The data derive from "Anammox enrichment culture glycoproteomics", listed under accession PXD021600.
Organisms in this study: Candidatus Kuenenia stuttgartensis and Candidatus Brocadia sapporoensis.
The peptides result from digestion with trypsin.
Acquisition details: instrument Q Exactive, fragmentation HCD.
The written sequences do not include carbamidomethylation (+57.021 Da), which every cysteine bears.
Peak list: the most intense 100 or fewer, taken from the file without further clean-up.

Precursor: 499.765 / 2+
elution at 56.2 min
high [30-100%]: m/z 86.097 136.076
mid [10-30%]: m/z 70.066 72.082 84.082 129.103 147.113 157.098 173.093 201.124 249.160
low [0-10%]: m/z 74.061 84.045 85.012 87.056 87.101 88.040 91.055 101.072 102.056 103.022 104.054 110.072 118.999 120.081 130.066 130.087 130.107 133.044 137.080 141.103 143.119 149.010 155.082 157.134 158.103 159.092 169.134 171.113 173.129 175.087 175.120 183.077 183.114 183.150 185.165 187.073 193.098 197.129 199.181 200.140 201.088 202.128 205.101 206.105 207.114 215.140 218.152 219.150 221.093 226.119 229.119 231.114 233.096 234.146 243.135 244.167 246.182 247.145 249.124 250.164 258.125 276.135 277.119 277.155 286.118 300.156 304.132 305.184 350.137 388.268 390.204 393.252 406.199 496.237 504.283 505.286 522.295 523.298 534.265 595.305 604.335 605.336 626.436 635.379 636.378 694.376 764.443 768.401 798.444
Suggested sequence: EAYIEFVK
Estimated confidence: near certain
Modifications: none; Elemental formula: C48H71N9O14; Theoretical neutral mass: 997.5120 Da; Share of listed intensity explained: 64%; Bond coverage: 6 of 7; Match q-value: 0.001; Measured neutral mass: 997.515 Da
Annotated peaks: 72.08 -> immonium V, 84.05 -> immonium E-H2O, 84.08 -> immonium K-NH3, 86.10 -> immonium L/I, 87.10 -> immonium L/I isotope, 102.06 -> a1, 120.08 -> immonium F, 129.10 -> y1-H2O, 130.09 -> y1-NH3, 130.11 -> y1-H2O isotope, 136.08 -> immonium Y, 137.08 -> immonium Y isotope, 147.11 -> y1, 173.09 -> a2, 183.08 -> b2-H2O, 201.09 -> b2, 215.14 -> int. IE-CO, 219.15 -> int. FV-CO, 243.14 -> int. IE, 246.18 -> y2, 247.15 -> int. FV, 249.12 -> int. EF-CO, 249.16 -> int. YI-CO, 250.16 -> int. YI-CO isotope, 277.12 -> int. EF, 277.16 -> int. YI, 390.20 -> int. IEF, 393.25 -> y3, 406.20 -> int. YIE, 504.28 -> y4-H2O, 505.29 -> y4-H2O isotope, 522.30 -> y4, 523.30 -> y4 isotope, 635.38 -> y5, 636.38 -> y5 isotope, 798.44 -> y6